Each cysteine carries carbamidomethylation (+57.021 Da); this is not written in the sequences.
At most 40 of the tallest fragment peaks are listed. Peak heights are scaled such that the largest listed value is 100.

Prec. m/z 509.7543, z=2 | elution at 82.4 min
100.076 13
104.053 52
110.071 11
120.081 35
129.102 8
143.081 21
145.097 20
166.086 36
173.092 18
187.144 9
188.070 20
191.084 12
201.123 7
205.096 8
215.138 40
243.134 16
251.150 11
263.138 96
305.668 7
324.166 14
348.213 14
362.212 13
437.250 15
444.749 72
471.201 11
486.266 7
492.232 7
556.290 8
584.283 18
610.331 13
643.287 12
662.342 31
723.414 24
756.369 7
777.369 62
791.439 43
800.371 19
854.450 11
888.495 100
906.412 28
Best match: ATM[Oxidation]SVHLPF [confident]
Modifications: oxidation on M3
Monoisotopic mass: 1017.4954 Da
Precursor mass error: -1.3 ppm
Cleavages seen: 4 of 8
Taxon: Homo sapiens
Precursor neutral mass: 1017.494 Da
Specificity: one end was not made by the enzyme
Order not shown by the fragments: A1-T2, M3-H6
Identified fragments:
104.053 → imm(M)
110.071 → imm(H)
120.081 → imm(F)
145.097 → a2
166.086 → y1
173.092 → b2
263.138 → y2
324.166 → int SVH
437.250 → int SVHL
471.201 → int M[Oxidation]SVH
643.287 → b6
756.369 → b7

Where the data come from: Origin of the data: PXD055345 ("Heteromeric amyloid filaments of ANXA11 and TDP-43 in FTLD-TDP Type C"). In terms of species, the sample is from Homo sapiens. Recorded for this sample: material: prefrontal cortex, sarkosyl-insoluble filament extract; clinical group: FTLD-TDP type C; extract: sarkosyl-insoluble, chymotrypsin digest; fraction: 4. The digesting enzyme was chymotrypsin. Precursors were fragmented using HCD; instrument: Q Exactive Plus.